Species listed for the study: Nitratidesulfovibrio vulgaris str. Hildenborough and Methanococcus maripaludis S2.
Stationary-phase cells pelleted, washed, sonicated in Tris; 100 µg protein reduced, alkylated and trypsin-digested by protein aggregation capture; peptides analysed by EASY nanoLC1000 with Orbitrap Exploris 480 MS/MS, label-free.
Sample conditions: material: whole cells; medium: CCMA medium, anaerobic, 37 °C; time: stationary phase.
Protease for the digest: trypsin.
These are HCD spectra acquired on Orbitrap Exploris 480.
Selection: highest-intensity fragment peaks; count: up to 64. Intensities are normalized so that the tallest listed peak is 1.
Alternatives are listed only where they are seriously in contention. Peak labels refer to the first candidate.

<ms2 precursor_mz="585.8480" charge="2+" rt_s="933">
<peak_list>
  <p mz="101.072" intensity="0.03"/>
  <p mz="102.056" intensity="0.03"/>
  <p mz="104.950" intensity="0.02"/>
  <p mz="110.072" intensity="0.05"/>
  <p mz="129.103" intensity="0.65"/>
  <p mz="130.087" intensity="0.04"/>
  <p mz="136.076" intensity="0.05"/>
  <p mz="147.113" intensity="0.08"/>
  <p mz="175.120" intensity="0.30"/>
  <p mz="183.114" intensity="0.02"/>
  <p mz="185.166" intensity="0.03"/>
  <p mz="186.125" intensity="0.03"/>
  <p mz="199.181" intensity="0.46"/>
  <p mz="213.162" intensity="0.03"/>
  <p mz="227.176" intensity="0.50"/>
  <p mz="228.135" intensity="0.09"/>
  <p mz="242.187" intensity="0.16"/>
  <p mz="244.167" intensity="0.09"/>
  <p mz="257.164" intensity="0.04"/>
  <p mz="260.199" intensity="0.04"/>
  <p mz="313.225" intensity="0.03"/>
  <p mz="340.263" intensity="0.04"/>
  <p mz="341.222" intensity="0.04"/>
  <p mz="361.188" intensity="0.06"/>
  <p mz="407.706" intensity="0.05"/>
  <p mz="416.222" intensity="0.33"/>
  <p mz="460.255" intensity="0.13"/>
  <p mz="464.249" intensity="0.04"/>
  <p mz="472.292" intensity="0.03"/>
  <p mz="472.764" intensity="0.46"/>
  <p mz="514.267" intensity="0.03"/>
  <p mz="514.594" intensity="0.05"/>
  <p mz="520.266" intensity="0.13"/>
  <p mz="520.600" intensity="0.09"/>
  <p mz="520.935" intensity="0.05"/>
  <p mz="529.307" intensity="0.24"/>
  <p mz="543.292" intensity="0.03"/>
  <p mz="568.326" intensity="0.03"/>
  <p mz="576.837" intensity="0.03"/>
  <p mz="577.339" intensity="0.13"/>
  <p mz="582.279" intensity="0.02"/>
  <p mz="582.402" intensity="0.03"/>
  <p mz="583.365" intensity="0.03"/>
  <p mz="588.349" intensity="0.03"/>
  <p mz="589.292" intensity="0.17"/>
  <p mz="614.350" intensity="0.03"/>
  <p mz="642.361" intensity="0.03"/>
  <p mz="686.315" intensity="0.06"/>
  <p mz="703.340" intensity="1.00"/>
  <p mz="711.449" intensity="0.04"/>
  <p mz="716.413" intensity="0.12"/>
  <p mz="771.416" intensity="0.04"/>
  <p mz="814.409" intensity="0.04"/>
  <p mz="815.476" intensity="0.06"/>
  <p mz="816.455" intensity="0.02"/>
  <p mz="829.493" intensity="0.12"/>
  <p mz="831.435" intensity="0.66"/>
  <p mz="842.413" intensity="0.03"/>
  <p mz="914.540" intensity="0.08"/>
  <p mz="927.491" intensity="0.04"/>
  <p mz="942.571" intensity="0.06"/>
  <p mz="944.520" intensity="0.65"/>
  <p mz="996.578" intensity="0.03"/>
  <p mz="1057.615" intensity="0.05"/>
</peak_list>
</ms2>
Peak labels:
y6: 703.340
y7: 831.435
y8: 944.520
b2: 227.176
y8(2+): 472.764
a2: 199.181
y7(2+): 416.222
y1: 175.120
y9(2+): 529.307
y5: 589.292
LK internal: 242.187
y4: 460.255
p-17(2+): 577.339
y3: 361.188
y6-17: 686.315
y9: 1057.615
y7-17(2+): 407.706
y8-17(2+): 464.249
y7-17: 814.409
b3: 340.263
b6: 711.449
y8-17: 927.491
b5: 582.402
b9: 996.578
imm E: 102.056
Best match: LLLKNEVADR
Probability: 0.99
Modifications: none; Elemental formula: C51H91N15O16; Monoisotopic mass: 1169.6768 Da; Mass error: +3.9 ppm; Matched intensity: 69%; Cleavages seen: 8 of 9; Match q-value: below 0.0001; Taxon: Nitratidesulfovibrio vulgaris; Observed mass: 1169.681 Da